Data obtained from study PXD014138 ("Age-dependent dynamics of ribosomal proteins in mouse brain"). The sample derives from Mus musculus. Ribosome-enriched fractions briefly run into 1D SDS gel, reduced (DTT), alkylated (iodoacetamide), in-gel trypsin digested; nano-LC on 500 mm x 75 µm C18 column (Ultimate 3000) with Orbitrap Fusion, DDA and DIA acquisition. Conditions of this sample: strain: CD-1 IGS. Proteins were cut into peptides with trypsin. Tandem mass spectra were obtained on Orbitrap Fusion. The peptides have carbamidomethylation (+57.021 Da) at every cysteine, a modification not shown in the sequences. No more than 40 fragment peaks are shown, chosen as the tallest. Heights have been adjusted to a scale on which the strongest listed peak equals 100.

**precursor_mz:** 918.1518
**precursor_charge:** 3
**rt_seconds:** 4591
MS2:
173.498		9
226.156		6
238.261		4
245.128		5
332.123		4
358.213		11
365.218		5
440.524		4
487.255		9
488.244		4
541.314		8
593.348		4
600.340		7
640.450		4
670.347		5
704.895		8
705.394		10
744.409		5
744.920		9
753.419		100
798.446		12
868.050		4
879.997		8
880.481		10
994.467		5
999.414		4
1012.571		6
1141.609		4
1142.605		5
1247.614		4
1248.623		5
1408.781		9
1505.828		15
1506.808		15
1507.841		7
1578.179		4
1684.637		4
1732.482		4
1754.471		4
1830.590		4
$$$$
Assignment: IPFLEFSCPGVPPGLETLKETPAPR
Certainty: highly likely
PTMs: only the fixed ones
Formula: C127H198N30O36S
Precursor error: +1.1 ppm
Intensity explained: 69%
Cleavages seen: 10 of 24
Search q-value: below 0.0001
Measured neutral mass: 2751.434 Da
Order not shown by the fragments: I1-F3, L4-E5, F6-C8, P9-V11, P13-L15, T17-L18, T21-R25
Peaks accounted for: 245.128 (int PF), 358.213 (b3), 365.218 (int PPGL), 487.255 (int PFLE), 541.314 (y5), 600.340 (b5), 670.347 (y6), 704.895 (y13++), 705.394 (y13++ iso1), 744.409 (y14-H2O++), 753.419 (y14++), 798.446 (y7), 879.997 (y17++), 994.467 (b8), 1012.571 (y9), 1141.609 (y10), 1142.605 (y10 iso1), 1247.614 (b11), 1248.623 (b11 iso1), 1408.781 (y13), 1505.828 (y14)